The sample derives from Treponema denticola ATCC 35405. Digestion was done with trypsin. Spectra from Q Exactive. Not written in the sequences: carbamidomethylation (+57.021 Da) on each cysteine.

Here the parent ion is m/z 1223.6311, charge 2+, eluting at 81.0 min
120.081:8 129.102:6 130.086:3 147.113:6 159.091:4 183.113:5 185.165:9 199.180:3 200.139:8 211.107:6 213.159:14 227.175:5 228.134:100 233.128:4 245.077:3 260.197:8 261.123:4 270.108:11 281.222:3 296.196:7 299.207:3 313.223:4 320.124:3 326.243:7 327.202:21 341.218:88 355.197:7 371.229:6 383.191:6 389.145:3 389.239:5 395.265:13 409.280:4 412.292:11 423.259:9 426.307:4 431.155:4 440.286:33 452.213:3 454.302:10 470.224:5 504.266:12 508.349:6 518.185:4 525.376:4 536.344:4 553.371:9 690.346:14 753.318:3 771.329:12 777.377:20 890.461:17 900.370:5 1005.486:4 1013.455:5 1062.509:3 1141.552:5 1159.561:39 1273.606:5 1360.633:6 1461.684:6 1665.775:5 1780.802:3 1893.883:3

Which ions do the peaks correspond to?
* 120.081 = immonium F
* 129.102 = y1-H2O+
* 130.086 = y1-NH3+
* 147.113 = y1+
* 159.091 = immonium W
* 185.165 = int LV-CO
* 199.180 = int IL-CO
* 200.139 = a2+
* 211.107 = b2-NH3+
* 213.159 = int LV
* 227.175 = int IL
* 228.134 = b2+
* 245.077 = int DE
* 260.197 = y2+
* 270.108 = int PGD
* 313.223 = a3+
* 320.124 = int DGF
* 326.243 = int LVI
* 327.202 = int NLV
* 341.218 = b3+
* 371.229 = y3-H2O+
* 383.191 = int PGDL
* 389.145 = int SWD
* 389.239 = y3+
* 412.292 = a4+
* 423.259 = b4-NH3+
* 431.155 = int WDE
* 440.286 = b4+
* 470.224 = int PGDLS
* 504.266 = y4+
* 518.185 = int SWDE
* 525.376 = a5+
* 536.344 = b5-NH3+
* 553.371 = b5+
* 690.346 = y5+
* 777.377 = y6+
* 890.461 = y7+
* 1005.486 = y8+
* 1062.509 = y9+
* 1141.552 = y10-H2O+
* 1159.561 = y10+
* 1273.606 = y11+
* 1360.633 = y12+
* 1461.684 = y13+
* 1665.775 = y15+
* 1780.802 = y16+
* 1893.883 = y17+

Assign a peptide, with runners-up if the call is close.
* LNLVILDGFTSNPGDLSWDELK | 0.99